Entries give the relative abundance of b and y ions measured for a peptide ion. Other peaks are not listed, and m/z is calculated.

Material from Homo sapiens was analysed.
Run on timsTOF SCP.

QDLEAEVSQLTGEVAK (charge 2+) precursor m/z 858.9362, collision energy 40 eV
218.15	36	y2
244.09	100	b2
317.22	48	y3
357.18	40	b3
446.26	69	y4
486.22	22	b4
503.28	52	y5
557.26	59	b5
604.33	86	y6
686.30	94	b6
717.41	59	y7
785.37	54	b7
845.47	52	y8
872.40	42	b8
932.50	51	y9
1031.57	28	y10
1113.54	27	b10
1160.62	34	y11
1231.65	23	y12

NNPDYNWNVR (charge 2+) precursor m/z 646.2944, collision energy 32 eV
388.23	31	y3
574.31	42	y4
688.35	100	y5
851.42	31	y6
1063.50	46	y8

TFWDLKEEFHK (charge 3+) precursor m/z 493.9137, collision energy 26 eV
249.12	42	b2
284.17	40	y2
345.17	80	y5++
431.24	71	y3
435.20	30	b3
465.76	73	y7++
523.27	69	y8++
550.23	68	b4
560.28	36	y4
616.31	100	y9++
663.31	25	b5
689.33	41	y5
689.84	62	y10++
817.42	64	y6
930.50	55	y7
1045.53	5	y8

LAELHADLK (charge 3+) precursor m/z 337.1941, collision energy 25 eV
260.20	100	y2
348.71	76	y6++
375.22	37	y3
413.23	78	y7++
446.26	77	y4
583.32	70	y5
635.35	20	b6
696.40	28	y6

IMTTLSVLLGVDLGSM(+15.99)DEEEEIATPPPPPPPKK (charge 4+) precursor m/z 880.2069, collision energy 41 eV
346.18	40	b3
447.23	30	b4
469.31	22	y4
477.79	67	y9++
560.31	50	b5
566.37	37	y5
663.42	35	y6
746.41	40	b7
760.47	46	y7
857.52	100	y8
859.50	30	b8
935.98	30	y17++
954.58	34	y9
1029.60	42	b10
1055.62	52	y10
1081.52	25	y20++
1126.66	52	y11
1138.06	54	y21++
1195.58	54	y22++

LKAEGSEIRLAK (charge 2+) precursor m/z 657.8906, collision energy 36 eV
442.27	85	b4
600.42	71	y5
729.46	45	y6
816.49	56	y7
873.52	100	y8
984.55	44	b9
1073.59	54	y10

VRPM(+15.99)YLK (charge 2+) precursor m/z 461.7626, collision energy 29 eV
256.18	100	b2
260.20	81	y2
353.23	60	b3
423.26	87	y3
500.26	97	b4
663.33	85	b5
667.35	93	y5
776.41	54	b6

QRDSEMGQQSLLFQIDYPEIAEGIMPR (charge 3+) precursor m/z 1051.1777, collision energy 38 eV
272.17	54	y2
403.21	52	y3
516.30	33	y4
616.27	40	b5
630.79	64	b11++
638.32	65	y11++
773.40	44	y7
889.94	75	y15++
938.95	100	b16++
1020.48	27	b17++
1060.45	52	b9
1112.58	40	y10
1260.56	16	b11

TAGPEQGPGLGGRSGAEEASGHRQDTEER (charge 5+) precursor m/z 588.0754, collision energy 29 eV
304.16	40	y2
327.17	26	b4
433.20	28	y3
456.21	26	b5
467.22	45	y7++
534.25	33	y4
535.75	42	y8++
564.26	33	y9++
584.27	19	b6
607.78	28	y10++
641.29	16	b7
643.30	100	y11++
707.82	36	y12++
772.34	15	y13++
777.34	31	y6
795.36	11	b9
826.39	35	b18++

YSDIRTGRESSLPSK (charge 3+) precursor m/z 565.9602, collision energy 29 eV
251.10	57	b2
331.20	63	y3
444.28	5	y4
531.31	32	y5
539.77	42	b9++
626.80	81	b11++
683.34	100	b12++
723.39	22	y13++
747.39	52	y7
766.90	60	y14++
775.38	53	b14++

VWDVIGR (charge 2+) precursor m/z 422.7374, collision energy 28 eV
286.15	56	b2
345.22	42	y3
401.18	42	b3
444.29	43	y4
559.32	100	y5
745.40	62	y6

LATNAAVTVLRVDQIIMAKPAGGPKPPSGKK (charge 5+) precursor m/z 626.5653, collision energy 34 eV
471.26	49	b5
516.31	100	y5
560.83	100	y12++
613.37	12	y6
725.91	81	y15++
783.45	31	b15++
1053.61	62	b20++
1120.65	30	y12

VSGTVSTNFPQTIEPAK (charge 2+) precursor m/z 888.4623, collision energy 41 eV
315.20	94	y3
345.18	26	b4
444.25	46	y4
531.28	31	b6
632.33	25	b7
658.38	32	y6
746.37	60	b8
883.49	100	y8
893.44	38	b9
1144.60	36	y10
1245.65	36	y11

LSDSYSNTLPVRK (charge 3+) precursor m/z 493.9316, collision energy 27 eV
250.17	24	y4++
303.21	19	y2
306.71	20	y5++
316.15	23	b3
402.28	13	y3
403.18	17	b4
414.26	15	y7++
457.77	18	y8++
499.34	100	y4
539.31	15	y9++
582.82	44	y10++
612.42	41	y5
640.34	73	y11++
653.28	18	b6
683.85	55	y12++
713.47	7	y6
767.32	9	b7
827.51	37	y7
868.37	10	b8
914.54	25	y8
1164.64	7	y10